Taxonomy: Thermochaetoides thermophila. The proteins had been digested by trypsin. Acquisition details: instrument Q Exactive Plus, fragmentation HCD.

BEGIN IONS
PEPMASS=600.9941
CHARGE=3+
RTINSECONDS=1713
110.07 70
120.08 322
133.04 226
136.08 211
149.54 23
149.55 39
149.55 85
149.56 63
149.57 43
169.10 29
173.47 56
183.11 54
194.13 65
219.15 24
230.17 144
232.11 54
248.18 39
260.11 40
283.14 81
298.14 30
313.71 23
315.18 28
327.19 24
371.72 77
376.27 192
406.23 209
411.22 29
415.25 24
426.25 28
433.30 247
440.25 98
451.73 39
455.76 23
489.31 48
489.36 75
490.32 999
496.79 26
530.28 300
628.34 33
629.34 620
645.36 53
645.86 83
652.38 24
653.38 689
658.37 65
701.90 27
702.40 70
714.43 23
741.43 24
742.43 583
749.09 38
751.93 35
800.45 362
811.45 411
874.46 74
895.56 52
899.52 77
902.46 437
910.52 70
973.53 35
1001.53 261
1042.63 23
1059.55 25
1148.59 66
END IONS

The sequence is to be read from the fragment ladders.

With m/z 600.9941 and charge 3+, the precursor has a neutral mass of 1799.960 Da.

Starting from water plus a proton (19.018), the y series reads from the C-terminus:
y1 376.27: +357.25 = K(+229.16)
y2 433.30: +57.03 = G
y3 490.32: +57.02 = G
y4 653.38: +163.06 = Y
y5 800.45: +147.07 = F
y6 899.52: +99.07 = V
y7 1059.55: +160.03 = C(+57.02)
Going from the last y ion to the whole peptide (MH+): 741.42 = a gap, left open

From a start of one proton (1.007), the b ions read from the N-terminal end:
b2 415.25: +414.24 = possibly A + N, or G + Q, after taking off the terminal +229.16 (order not shown)
b3 530.28: +115.03 = D
b4 629.34: +99.06 = V
b5 742.43: +113.09 = L/I
b6 902.46: +160.03 = C(+57.02)
b7 1001.53: +99.07 = V
b8 1148.59: +147.06 = F

Result: [414.24 Da]DVLC[Carbamidomethyl]VFYGGK[TMT6plex], incomplete where a mass is shown. I and L are not distinguished.

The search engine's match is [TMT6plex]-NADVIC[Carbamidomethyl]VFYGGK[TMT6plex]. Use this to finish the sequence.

- [TMT6plex]-NA: calculated 414.243, observed 414.24
Whole peptide: calculated 1799.965 Da, measured 1799.960.

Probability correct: 99%
Peaks accounted for: 376.27: y1 | 433.30: y2 | 490.32: y3 | 653.38: y4 | 327.19: y4^2+ | 800.45: y5 | 899.52: y6 | 1059.55: y7 | 415.25: b2 | 530.28: b3 | 629.34: b4 | 742.43: b5 | 902.46: b6 | 1001.53: b7 | 1148.59: b8 | 714.43: a5 | 874.46: a6 | 973.53: a7 | 232.11: int. C[Carbamidomethyl]V-28 | 260.11: int. C[Carbamidomethyl]V | 120.08: imm F | 133.04: imm C(cam) | 136.08: imm Y | 230.17: intact tag